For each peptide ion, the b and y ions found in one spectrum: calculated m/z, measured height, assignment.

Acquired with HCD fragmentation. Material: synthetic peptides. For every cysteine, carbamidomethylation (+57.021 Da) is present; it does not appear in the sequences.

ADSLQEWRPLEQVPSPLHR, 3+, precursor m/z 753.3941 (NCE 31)
175.119   9 = y1
187.071   7 = b2
261.661   5 = y4++
274.103   16 = b3
353.703   17 = y6++
387.187   4 = b4
515.246   1 = b5
522.315   12 = y4
609.347   5 = y5
644.289   5 = b6
663.328   2 = b11++
706.399   100 = y6
714.907   9 = y12++
727.357   4 = b12++
805.468   7 = y7
807.947   22 = y13++
830.368   2 = b7
872.468   25 = y14++
933.526   3 = y8
936.497   26 = y15++
986.469   8 = b8
993.039   5 = y16++
1036.555   4 = y17++
1196.606   1 = b10
1272.706   2 = y11
1325.648   5 = b11
1453.707   5 = b12

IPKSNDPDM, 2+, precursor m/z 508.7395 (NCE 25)
150.058   28 = y1
211.144   6 = b2
265.085   7 = y2
328.174   2 = b6++
339.239   3 = b3
362.138   45 = y3
376.701   3 = b7++
434.214   38 = b8++
452.197   100 = y8++
477.165   4 = y4
540.314   3 = b5
655.341   47 = b6
678.240   2 = y6
752.394   4 = b7
806.335   19 = y7
867.421   35 = b8
903.388   91 = y8

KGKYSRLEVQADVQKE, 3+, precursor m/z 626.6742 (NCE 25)
148.060   8 = y1
276.155   32 = y2
481.775   4 = b8++
503.282   12 = y4
595.338   8 = b10++
630.857   4 = b11++
688.370   52 = b12++
737.904   48 = b13++
782.902   12 = y13++
801.934   100 = b14++
846.949   4 = y14++
865.981   8 = b15++
875.460   36 = y15++

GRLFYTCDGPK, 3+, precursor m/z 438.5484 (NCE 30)
147.113   22 = y1
214.130   21 = b2
244.166   21 = y2
288.626   2 = y5++
301.187   84 = y3
327.214   26 = b3
339.150   7 = y6++
369.700   9 = b6++
416.214   31 = y4
474.282   100 = b4
576.245   80 = y5
637.346   43 = b5
677.292   83 = y6
738.393   6 = b6
840.356   10 = y7

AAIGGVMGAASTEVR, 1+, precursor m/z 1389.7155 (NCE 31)
175.119   61 = y1
274.187   100 = y2
370.208   10 = b5
403.230   9 = y3
469.277   12 = b6
504.278   9 = y4
591.310   9 = y5
600.317   11 = b7
657.339   12 = b8
662.347   7 = y6
728.376   21 = b9
733.384   6 = y7
790.405   15 = y8
799.413   24 = b10
886.445   13 = b11
921.446   9 = y9
1020.514   6 = y10
1077.536   6 = y11
1116.535   6 = b13
1134.557   6 = y12
1215.604   6 = b14
1247.641   8 = y13

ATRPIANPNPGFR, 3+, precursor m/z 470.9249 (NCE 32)
173.092   1 = b2
175.119   7 = y1
238.634   12 = y4++
305.687   2 = b6++
322.187   2 = y2
329.193   8 = b3
344.182   13 = y6++
362.709   6 = b7++
379.209   8 = y3
411.235   2 = b8++
476.262   100 = y4
539.330   11 = b5
545.294   5 = b11++
590.305   10 = y5
610.367   20 = b6
687.357   14 = y6
724.410   50 = b7
935.506   2 = b9

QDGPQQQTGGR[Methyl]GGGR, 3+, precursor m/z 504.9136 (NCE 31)
244.093   9 = b2
287.164   3 = y6++
301.114   2 = b3
315.675   17 = y7++
366.199   32 = y8++
398.167   13 = b4
430.228   60 = y9++
494.258   81 = y10++
558.287   28 = y11++
606.813   34 = y12++
635.324   100 = y13++
692.837   26 = y14++

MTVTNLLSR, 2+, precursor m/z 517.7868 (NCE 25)
175.119   4 = y1
233.095   59 = b2
262.151   17 = y2
332.164   6 = b3
352.208   1 = y6++
375.235   22 = y3
401.743   13 = y7++
433.212   7 = b4
452.267   6 = y8++
488.319   14 = y4
547.254   2 = b5
602.362   34 = y5
660.339   3 = b6
703.410   97 = y6
802.478   100 = y7
903.526   42 = y8

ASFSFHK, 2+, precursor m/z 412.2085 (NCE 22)
147.113   12 = y1
159.076   49 = b2
284.172   12 = y2
306.145   1 = b3
333.174   81 = y5++
376.690   100 = y6++
393.177   2 = b4
431.240   13 = y3
518.272   65 = y4
665.341   100 = y5
677.304   6 = b6
752.373   33 = y6

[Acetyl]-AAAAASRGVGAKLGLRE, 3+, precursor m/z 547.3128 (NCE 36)
185.092   43 = b2
256.129   22 = b3
327.166   6 = b4
358.227   3 = y6++
417.246   1 = y3
422.256   2 = y8++
474.267   20 = y4
500.301   1 = y10++
578.352   1 = y11++
583.836   3 = b13++
587.351   26 = y5
621.867   14 = y12++
657.386   50 = y13++
692.905   100 = y14++
698.358   2 = b8
715.446   5 = y6
728.423   69 = y15++
763.942   37 = y16++
786.483   2 = y7
797.426   2 = b9
843.505   6 = y8
854.448   2 = b10
925.485   4 = b11
999.595   4 = y10
1053.580   1 = b12

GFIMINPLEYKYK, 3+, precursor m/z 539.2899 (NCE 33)
147.113   11 = y1
205.097   48 = b2
310.176   16 = y2
318.181   24 = b3
438.271   11 = y3
449.222   4 = b4
470.761   53 = y7++
527.782   41 = y8++
562.306   2 = b5
584.324   16 = y9++
601.334   22 = y4
649.844   27 = y10++
676.349   3 = b6
706.386   11 = y11++
730.377   30 = y5
843.461   12 = y6
940.514   100 = y7
1054.557   44 = y8
1167.641   20 = y9
1178.591   2 = b10
1298.681   3 = y10

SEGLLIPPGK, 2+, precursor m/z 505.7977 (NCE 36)
147.113   1 = y1
204.134   3 = y2
217.082   16 = b2
274.103   21 = b3
301.187   18 = y3
387.187   5 = b4
398.240   100 = y4
500.271   2 = b5
511.324   6 = y5
624.408   3 = y6
794.513   3 = y8

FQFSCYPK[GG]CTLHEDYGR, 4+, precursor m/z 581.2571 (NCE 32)
175.119   4 = y1
232.140   3 = y2
276.134   19 = b2
388.670   9 = y6++
395.204   19 = y3
423.203   4 = b3
445.212   1 = y7++
495.736   2 = y8++
497.233   27 = y11+++
510.231   11 = y4
551.588   4 = y12+++
575.751   11 = y9++
604.931   2 = y13+++
633.942   1 = y14+++
639.273   16 = y5
682.965   2 = y15+++
696.820   12 = y10++
745.346   100 = y11++
776.332   16 = y6
826.878   18 = y12++
889.416   6 = y7
906.893   4 = y13++
950.409   6 = y14++
990.464   5 = y8
1150.495   11 = y9
1392.632   2 = y10
1489.685   2 = y11

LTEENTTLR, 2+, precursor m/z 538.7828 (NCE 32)
175.119   14 = y1
215.139   28 = b2
288.203   6 = y2
344.182   2 = b3
389.251   11 = y3
473.224   5 = b4
482.241   6 = y8++
490.298   11 = y4
604.341   31 = y5
733.384   49 = y6
862.427   100 = y7
963.474   45 = y8